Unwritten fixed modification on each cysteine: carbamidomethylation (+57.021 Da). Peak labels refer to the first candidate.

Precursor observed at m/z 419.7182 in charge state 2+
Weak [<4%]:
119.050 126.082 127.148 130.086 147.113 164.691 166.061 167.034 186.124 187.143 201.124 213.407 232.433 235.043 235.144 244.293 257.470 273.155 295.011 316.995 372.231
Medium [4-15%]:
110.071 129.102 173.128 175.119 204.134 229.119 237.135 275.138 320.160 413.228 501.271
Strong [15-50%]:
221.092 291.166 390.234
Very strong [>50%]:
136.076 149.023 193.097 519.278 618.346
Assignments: y1-H2O at 129.102 | y1-NH3 at 130.086 | immonium Y at 136.076 | y1 at 147.113 | y2-H2O at 186.124 | a2 at 193.097 | internal VE-CO at 201.124 | y2 at 204.134 | b2 at 221.092 | internal VE at 229.119 | y3-H2O at 273.155 | y3 at 291.166 | b3 at 320.160 | y4 at 390.234 | y5-H2O at 501.271 | y5 at 519.278 | y6 at 618.346
First choice: GYVEVSGK
Est. probability: 99%
Modifications: none; Calculated mass: 837.4232 Da; Intensity explained: 76%; Source protein: Heat shock protein beta-8 (HSPB8, Q9UJY1); Residues: 117-124; Order taken from the database: G1-Y2

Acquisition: Source organism: Homo sapiens. Fragmentation was done with HCD.